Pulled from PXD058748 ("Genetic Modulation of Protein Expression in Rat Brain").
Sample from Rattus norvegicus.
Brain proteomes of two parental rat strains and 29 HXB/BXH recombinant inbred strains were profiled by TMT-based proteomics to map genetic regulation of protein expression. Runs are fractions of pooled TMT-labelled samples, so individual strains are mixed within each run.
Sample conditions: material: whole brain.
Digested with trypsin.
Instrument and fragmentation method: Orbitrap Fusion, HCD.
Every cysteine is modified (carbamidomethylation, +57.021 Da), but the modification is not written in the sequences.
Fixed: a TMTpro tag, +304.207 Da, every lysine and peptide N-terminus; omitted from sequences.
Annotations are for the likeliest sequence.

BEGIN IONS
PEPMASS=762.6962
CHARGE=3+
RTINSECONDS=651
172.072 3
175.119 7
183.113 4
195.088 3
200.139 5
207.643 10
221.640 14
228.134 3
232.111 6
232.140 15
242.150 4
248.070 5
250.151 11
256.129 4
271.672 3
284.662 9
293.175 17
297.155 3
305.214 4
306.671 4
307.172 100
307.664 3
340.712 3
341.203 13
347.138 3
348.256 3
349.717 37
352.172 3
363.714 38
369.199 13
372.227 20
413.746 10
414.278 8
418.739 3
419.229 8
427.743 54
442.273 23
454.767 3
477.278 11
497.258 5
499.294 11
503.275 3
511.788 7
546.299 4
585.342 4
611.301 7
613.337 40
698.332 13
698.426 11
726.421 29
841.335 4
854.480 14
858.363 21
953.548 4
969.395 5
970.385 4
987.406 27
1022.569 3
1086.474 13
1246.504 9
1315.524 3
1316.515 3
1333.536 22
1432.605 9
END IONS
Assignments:
175.119 y1
232.140 y2
369.199 y3
497.258 y4
611.301 y5
698.332 y6
858.363 y7
987.406 y8
1086.474 y9
1246.504 y10
1333.536 y11
1432.605 y12
442.273 b1
221.640 b1 2+
499.294 b2
250.151 b2 2+
613.337 b3
307.172 b3 2+
726.421 b4
363.714 b4 2+
854.480 b5
427.743 b5 2+
953.548 b6
477.278 b6 2+
352.172 y3-NH3
841.335 y7-NH3
969.395 y8-H2O
970.385 y8-NH3
1315.524 y11-H2O
1316.515 y11-NH3
418.739 b5-H2O 2+
419.229 b5-NH3 2+
1022.569 b7-H2O
511.788 b7-H2O 2+
414.278 a1
585.342 a3
698.426 a4
172.072 internal GN
195.088 internal HG
200.139 internal NI-CO
228.134 internal NI
242.150 internal IQ
248.070 internal SC
347.138 internal VSC
305.214 tag ion
First choice: HGNIQVSCVECSNQHGR (99%)
Mods: only the fixed ones
Elemental formula: C85[13C]7H149N31[15N]2O31S2
Precursor mass error: -2.0 ppm
Intensity explained: 79%
Cleavages seen: 16 of 16
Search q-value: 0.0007
Source protein: Dmx-like 2 (Dmxl2, F1M3W5)
Taxon: Rattus norvegicus
Precursor neutral mass: 2285.067 Da